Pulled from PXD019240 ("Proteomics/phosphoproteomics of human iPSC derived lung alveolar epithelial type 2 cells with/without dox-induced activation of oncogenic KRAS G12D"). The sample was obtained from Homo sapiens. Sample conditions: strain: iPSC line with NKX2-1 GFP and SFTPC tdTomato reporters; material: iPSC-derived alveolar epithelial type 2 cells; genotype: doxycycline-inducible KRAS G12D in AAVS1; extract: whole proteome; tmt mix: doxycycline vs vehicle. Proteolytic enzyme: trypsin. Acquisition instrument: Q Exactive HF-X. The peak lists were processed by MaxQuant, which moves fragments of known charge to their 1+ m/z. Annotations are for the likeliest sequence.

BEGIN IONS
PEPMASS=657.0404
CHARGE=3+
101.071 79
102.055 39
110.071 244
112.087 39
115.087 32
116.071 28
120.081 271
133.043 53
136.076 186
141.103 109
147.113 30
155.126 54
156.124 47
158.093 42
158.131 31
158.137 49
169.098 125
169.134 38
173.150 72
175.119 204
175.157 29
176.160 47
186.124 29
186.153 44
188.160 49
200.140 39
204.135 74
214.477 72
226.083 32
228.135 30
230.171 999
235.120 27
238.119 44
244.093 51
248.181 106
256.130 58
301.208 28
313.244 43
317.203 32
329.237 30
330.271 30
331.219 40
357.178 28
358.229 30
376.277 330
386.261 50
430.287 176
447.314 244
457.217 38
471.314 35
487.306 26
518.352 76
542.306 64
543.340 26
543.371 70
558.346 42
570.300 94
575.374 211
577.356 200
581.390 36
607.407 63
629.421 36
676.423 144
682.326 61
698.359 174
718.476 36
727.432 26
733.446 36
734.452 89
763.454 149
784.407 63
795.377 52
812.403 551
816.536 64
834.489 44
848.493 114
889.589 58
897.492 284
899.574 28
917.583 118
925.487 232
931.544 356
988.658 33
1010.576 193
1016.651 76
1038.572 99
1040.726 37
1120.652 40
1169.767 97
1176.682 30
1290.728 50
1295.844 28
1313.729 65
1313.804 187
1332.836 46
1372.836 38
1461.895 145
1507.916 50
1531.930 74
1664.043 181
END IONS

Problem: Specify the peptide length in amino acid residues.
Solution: 18 residues long.

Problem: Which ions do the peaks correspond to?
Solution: 376.28 (y1), 447.31 (y2), 518.35 (y3), 575.37 (y4), 676.42 (y5), 763.45 (y6), 834.49 (y7), 931.54 (y8), 457.22 (b5), 570.30 (b6), 698.36 (b7), 812.40 (b8), 925.49 (b9), 1038.57 (b10), 430.29 (y2-NH3), 558.35 (y4-NH3), 795.38 (b8-NH3), 542.31 (a6), 784.41 (a8), 897.49 (a9), 1010.58 (a10), 238.12 (int PAS-H2O), 256.13 (int PAS), 357.18 (int PAST), 101.07 (Imm-Q), 112.09 (Imm-R-NH3), 230.17 (intact tag)

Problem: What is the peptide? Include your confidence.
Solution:
1) DGRGALQNIIPASTGAAK[+229.1629], 99%

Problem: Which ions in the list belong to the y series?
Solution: y1, y2, y3, y4, y5, y6, y7 and y8.

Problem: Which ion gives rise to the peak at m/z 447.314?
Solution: Peak m/z 447.314 -> y2: the last 2 residues (AK), charge 1+.